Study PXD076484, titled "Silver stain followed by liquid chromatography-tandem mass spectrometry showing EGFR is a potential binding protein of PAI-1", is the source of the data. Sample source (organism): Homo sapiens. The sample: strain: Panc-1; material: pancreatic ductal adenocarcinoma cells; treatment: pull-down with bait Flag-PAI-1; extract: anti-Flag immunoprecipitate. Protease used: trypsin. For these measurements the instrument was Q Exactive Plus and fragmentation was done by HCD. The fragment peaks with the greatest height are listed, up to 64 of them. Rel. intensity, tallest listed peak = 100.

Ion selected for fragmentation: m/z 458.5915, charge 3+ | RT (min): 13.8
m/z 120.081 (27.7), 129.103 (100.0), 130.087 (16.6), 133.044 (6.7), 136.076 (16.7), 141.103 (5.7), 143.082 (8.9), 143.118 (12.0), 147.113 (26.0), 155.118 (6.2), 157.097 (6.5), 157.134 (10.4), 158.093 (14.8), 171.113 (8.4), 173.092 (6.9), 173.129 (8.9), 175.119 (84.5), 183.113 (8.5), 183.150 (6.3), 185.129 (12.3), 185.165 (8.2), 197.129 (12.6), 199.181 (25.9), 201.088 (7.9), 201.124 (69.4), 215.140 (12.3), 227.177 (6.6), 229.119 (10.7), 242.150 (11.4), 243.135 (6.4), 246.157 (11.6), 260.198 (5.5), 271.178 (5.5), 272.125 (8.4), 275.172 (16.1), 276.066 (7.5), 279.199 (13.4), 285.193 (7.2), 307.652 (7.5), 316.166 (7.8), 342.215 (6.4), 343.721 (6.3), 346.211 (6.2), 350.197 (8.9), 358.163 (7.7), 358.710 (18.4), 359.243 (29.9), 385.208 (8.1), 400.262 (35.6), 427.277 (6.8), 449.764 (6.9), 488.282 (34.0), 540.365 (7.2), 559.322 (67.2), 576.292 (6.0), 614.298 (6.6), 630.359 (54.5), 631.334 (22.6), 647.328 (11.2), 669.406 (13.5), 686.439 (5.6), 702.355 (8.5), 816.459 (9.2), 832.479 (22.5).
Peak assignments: 175.12 y1+ +R, 246.16 y2+ +A, 359.24 y3+ +L, 488.28 y4+ +E, 559.32 y5+ +A, 630.36 y6+ +A, 129.10 b2++ +KK, 316.17 b5++ +VC[Carbamidomethyl]D, 158.09 y1-NH3+, 342.22 y3-NH3+, 614.30 b5-NH3+, 307.65 b5-NH3++, 143.08 AA internal, 157.13 IA-CO internal, 173.09 AE-CO internal, 185.13 IA internal, 201.09 AE internal, 201.12 DI-CO internal, 215.14 EL-CO internal, 229.12 DI internal, 243.14 EL internal, 272.13 AAE internal, 276.07 C[Carbamidomethyl]D internal, 385.21 IAAE internal, 133.04 imm(C(cam))
Putative peptide: KKVC[Carbamidomethyl]DIAAELAR, 99%
Calculated mass: 1372.7497 Da | Mass error: +2.2 ppm | Matched intensity: 56% | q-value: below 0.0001 | Source protein: Importin-5 (IPO5, O00410) | Position in protein: 107-118 | Organism: Homo sapiens | Observed mass: 1372.753 Da | Order not fixed by the main ion series: V3-D5